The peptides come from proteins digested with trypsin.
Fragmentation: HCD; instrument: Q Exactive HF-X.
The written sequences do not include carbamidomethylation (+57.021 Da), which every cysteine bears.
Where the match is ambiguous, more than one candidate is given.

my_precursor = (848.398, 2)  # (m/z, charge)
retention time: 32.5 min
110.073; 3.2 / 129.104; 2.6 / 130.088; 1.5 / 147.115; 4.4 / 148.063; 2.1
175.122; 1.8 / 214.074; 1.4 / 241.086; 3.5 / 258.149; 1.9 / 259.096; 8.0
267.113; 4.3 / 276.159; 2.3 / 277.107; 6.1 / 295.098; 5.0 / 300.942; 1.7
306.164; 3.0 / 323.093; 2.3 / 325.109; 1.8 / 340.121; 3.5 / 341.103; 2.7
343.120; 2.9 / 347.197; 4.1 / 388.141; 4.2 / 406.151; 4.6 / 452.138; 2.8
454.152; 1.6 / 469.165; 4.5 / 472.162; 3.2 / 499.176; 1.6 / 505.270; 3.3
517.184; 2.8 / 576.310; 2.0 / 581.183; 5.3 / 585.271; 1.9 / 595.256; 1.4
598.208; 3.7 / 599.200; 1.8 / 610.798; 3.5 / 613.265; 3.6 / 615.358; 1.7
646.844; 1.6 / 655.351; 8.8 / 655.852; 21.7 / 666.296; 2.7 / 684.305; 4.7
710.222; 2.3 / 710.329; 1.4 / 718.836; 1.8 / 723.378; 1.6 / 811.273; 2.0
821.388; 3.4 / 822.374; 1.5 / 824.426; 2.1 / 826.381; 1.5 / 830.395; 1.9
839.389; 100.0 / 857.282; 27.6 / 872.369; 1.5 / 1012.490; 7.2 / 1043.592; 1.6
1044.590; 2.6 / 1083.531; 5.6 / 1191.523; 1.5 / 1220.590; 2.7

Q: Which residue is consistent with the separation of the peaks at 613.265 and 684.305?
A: Delta = 71.040; match: alanine (A) (residue mass 71.037).

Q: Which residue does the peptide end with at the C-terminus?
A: Lysine, K.

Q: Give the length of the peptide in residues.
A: It contains 17 residues.

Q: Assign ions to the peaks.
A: 110.073 (immonium H); 129.104 (y1-H2O); 130.088 (y1-NH3); 147.115 (y1); 258.149 (y2-H2O); 276.159 (y2); 347.197 (y3); 505.270 (y5); 576.310 (y6); 585.271 (a6); 595.256 (b6-H2O); 610.798 (y12²⁺); 613.265 (b6); 666.296 (b7-H2O); 684.305 (b7); 710.329 (y14-NH3²⁺); 718.836 (y14²⁺); 723.378 (y7); 824.426 (y8); 839.389 (precursor-H2O²⁺); 872.369 (b9); 1012.490 (y10); 1083.531 (y11); 1191.523 (b12); 1220.590 (y12)

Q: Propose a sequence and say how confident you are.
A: {"TGTTDHAGMTFAGTAEK": "almost certain, 99%"}

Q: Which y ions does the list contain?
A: y1, y2, y3, y5, y6, y7, y8, y10, y11, y12 and y14.

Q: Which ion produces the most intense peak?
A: The ion observed at m/z 839.389 is precursor-H2O²⁺. It represents the whole peptide after loss of water.

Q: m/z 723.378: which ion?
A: The ion y7 accounts for m/z 723.378: the last 7 residues (FAGTAEK), charge 1+.